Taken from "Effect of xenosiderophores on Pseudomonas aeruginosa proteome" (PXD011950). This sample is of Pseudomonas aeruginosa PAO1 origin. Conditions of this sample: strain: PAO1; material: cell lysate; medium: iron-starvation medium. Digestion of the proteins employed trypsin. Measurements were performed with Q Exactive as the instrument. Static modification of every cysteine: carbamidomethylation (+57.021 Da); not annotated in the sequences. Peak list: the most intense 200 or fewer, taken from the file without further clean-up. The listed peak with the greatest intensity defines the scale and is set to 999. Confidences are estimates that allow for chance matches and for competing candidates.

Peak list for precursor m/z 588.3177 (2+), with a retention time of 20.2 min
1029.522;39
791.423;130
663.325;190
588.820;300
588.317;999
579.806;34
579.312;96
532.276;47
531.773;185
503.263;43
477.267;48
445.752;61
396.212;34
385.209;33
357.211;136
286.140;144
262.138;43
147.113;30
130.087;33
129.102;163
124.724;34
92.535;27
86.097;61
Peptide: IGDVKGESKDK - almost certain
Elemental formula: C49H86N14O19; Share of listed intensity explained: 98%; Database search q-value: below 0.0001; Organism: Pseudomonas aeruginosa; Observed mass: 1174.621 Da; Residues the ladder does not order: G6-E7, S8-K9
Ion assignments: y1 at 147.113; y2 at 262.138; y4 at 477.267; y6 at 663.325; y7 at 791.423; y7 2+ at 396.212; y8 2+ at 445.752; y9 2+ at 503.263; y10 2+ at 531.773; b3 at 286.140; b4 at 385.209; b10 at 1029.522; y1-H2O at 129.102; y1-NH3 at 130.087; a4 at 357.211; parent-H2O 2+ at 579.312; parent-NH3 2+ at 579.806; parent 2+ at 588.317; Imm-L/I at 86.097; y10 2+ M+1 at 532.276; parent 2+ M+1 at 588.820